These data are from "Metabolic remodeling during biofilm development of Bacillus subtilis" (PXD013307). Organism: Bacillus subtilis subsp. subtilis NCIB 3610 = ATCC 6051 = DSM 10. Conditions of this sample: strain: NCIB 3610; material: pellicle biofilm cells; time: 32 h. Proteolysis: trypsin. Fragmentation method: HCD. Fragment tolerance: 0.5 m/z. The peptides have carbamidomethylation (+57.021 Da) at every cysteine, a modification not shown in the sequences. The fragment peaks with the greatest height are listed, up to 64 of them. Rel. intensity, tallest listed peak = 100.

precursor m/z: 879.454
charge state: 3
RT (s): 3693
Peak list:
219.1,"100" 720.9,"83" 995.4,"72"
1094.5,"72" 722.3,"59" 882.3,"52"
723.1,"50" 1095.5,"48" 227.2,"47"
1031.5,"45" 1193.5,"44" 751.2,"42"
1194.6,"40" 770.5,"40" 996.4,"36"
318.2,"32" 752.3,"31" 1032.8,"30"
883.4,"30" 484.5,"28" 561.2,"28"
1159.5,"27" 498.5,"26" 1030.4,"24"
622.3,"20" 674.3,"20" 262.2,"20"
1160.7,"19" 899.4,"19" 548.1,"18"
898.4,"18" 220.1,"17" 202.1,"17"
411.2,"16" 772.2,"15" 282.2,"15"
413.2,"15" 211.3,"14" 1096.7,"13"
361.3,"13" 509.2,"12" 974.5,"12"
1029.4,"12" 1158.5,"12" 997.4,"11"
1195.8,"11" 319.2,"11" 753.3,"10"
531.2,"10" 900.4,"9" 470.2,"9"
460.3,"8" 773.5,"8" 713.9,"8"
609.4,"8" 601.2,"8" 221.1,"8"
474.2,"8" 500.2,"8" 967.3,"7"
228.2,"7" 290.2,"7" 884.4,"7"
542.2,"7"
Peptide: AGNEHLEMIVVPEWGSNVISLVDK
Probability: 99%
Mods: none
Molecular formula: C117H186N30O37S
Monoisotopic mass: 2635.3316 Da
Explained intensity: 47%
Cleavages seen: 15 of 23
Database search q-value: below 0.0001
Protein match: Aldose 1-epimerase (galM, P39840)
Protein positions: 18-41
Measured neutral mass: 2635.340 Da
Marked peaks: 262.2 = y2, 361.3 = y3, 474.2 = y4, 498.5 = b9²⁺, 509.2 = b5, 561.2 = y5, 609.4 = y11²⁺, 622.3 = b6, 674.3 = y6 or y12²⁺, 722.3 = y13²⁺, 751.2 = b7, 772.2 = y14²⁺, 773.5 = y7, 882.3 = b8, 883.4 = b8 13C, 967.3 = a9, 974.5 = y9, 995.4 = b9, 996.4 = b9 13C, 1031.5 = y10, 1094.5 = b10, 1095.5 = b10 13C, 1193.5 = b11, 1194.6 = b11 13C